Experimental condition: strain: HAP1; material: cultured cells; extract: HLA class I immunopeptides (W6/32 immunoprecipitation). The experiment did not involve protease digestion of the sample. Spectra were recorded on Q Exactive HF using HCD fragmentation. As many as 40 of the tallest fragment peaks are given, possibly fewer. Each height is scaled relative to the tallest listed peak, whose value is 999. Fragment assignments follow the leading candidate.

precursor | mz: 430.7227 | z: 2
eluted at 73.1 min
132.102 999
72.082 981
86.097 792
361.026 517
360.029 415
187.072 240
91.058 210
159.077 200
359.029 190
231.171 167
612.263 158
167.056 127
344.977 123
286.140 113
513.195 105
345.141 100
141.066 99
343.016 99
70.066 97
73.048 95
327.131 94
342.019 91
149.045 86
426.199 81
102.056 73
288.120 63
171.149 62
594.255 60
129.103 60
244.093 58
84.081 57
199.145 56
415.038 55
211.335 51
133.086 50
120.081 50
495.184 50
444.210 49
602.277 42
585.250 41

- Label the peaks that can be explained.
  V immonium = 72.08; L/I immonium = 86.10; E immonium = 102.06; y1 = 132.10; a2 = 159.08; internal VV-CO = 171.15; b2 = 187.07; internal VV = 199.15; y2 = 231.17; b3 = 244.09; internal GEV = 286.14; internal EGT = 288.12; b4-H2O = 327.13; b4 = 345.14; b6-H2O = 513.20; b7-H2O = 612.26

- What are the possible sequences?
  GEGTGEVVL, 0.99

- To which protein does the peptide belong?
  Intraflagellar transport protein 57 homolog (IFT57, Q9NWB7), residues 22 to 30.

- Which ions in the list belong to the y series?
  y1 and y2.

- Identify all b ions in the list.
  b2, b3 and b4.

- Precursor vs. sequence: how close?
  Compared with the calculated m/z (430.7216), the error amounts to +2.5 ppm.